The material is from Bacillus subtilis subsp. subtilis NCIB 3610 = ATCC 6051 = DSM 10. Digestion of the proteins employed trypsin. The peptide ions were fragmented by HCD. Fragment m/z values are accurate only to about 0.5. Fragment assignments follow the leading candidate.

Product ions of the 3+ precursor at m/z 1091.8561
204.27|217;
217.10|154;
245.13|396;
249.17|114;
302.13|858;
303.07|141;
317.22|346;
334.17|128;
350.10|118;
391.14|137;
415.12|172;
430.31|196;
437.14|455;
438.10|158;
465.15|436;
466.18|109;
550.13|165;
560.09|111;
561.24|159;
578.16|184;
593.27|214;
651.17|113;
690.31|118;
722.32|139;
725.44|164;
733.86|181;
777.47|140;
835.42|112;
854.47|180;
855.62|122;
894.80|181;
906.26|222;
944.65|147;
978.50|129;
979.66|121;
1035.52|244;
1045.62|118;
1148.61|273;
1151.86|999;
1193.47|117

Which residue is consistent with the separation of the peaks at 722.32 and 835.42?
Gap: 113.10 | Match: leucine or isoleucine (L/I) | Residue mass: 113.08

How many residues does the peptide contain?
Residue count: 29.

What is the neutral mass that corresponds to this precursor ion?
Computed: 3272.546 Da. Method: (m/z − 1.00728) × 3.

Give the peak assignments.
ion	m/z
y2	204.27
a2	217.10
b2	245.13
b3	302.13
y3	317.22
y4	430.31
a4 or b7²⁺	437.14
b4	465.15
b4+i	466.18
b5-H2O	560.09
b5	578.16
y5	593.27
y6	722.32
b6	725.44
y7	835.42
b7-H2O	854.47
b7-H2O+i	855.62
y16²⁺	894.80

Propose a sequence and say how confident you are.
  DEGYLFFTPDSDVHSQETLDAALEYLLGK (secure, 99%)

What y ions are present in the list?
y2, y3, y4, y5, y6, y7 and y16.

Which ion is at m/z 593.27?
The peak at m/z 593.27 is the ion y5, which here means the last 5 residues (YLLGK), charge 1+.

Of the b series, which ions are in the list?
b2, b3, b4, b5 and b6.